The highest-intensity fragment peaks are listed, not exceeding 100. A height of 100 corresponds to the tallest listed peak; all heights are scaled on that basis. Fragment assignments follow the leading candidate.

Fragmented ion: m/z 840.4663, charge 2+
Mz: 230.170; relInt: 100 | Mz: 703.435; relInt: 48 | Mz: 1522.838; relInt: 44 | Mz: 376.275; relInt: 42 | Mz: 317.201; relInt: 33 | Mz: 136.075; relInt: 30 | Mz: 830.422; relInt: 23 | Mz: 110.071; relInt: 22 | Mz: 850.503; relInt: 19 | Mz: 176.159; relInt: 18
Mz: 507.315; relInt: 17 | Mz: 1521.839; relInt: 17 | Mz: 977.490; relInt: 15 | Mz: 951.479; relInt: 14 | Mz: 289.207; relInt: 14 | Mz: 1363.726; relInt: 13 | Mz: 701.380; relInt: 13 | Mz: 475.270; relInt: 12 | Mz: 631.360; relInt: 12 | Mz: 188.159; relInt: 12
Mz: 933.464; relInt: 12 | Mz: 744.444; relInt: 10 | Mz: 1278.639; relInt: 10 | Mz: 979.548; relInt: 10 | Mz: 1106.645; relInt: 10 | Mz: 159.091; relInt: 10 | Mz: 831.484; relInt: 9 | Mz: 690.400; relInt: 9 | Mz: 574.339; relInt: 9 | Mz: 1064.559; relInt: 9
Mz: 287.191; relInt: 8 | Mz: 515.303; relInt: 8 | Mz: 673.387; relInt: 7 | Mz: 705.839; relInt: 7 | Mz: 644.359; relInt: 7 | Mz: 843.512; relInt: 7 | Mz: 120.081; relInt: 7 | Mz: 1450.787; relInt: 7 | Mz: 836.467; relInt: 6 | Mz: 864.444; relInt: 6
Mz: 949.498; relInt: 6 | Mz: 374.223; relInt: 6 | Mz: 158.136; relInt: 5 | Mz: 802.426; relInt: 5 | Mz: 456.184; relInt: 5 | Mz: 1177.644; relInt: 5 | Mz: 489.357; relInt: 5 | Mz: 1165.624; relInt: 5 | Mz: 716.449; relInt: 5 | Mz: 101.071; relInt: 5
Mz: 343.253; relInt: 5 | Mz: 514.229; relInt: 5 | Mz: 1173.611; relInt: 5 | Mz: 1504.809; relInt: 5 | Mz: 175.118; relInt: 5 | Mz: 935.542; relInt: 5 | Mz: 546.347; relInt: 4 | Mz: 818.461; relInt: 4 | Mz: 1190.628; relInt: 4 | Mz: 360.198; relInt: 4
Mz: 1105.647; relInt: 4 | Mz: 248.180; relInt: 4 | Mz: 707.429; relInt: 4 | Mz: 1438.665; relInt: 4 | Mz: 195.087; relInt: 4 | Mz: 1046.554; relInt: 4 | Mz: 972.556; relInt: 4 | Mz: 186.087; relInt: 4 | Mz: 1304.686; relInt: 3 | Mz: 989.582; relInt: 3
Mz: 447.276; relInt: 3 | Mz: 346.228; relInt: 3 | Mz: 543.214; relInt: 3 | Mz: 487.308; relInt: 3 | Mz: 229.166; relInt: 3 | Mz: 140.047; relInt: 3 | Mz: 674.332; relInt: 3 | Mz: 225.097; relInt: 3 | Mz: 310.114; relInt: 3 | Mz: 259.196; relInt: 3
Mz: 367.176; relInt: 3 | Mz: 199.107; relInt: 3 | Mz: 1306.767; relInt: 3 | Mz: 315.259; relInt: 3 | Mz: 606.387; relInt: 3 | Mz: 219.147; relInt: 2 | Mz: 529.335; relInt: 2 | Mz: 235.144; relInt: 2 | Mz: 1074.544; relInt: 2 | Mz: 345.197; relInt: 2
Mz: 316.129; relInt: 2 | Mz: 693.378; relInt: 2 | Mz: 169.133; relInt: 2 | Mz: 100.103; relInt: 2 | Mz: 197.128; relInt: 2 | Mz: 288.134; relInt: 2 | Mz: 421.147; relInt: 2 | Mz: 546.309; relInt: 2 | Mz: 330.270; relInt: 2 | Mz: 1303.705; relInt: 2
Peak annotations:
y1: 376.28
y2: 507.32
y3: 606.39
y4: 703.44
y5: 850.50
y6: 979.55
y7: 1165.62
y9: 1363.73
b1: 317.20
b3: 515.30
b4: 701.38
b5: 830.42
b6: 977.49
b7: 1074.54
b8: 1173.61
a1: 289.21
a3: 487.31
a4: 673.39
a5: 802.43
a6: 949.50
a7: 1046.55
PTWE internal: 514.23
imm. F: 120.08
imm. W: 159.09
intact tag: 230.17
Best candidate: [TMT6plex]-SPTWEFPVMK[TMT6plex]
Estimated confidence: very strong
PTMs: a TMT 6/10/11-plex tag on the N-terminus and a TMT 6/10/11-plex tag on K10; Molecular formula: C74[13C]8H124N14[15N]2O19S; Precursor mass error: +1.3 ppm; Cleavages seen: 8 of 9; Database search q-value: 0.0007; Protein match: Metaxin (NEMVEDRAFT_v1g235919, A7ST15); Protein positions: 48-57; Protein's organism: Nematostella vectensis; Order not fixed by the main ion series: P2-T3

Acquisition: Biological source: Nematostella vectensis. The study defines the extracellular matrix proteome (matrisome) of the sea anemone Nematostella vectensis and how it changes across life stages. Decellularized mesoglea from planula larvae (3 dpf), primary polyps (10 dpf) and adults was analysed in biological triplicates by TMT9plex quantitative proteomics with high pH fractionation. Conditions of this sample: material: decellularized mesoglea (extracellular matrix). The enzyme used for digestion was trypsin. The data come from Q Exactive.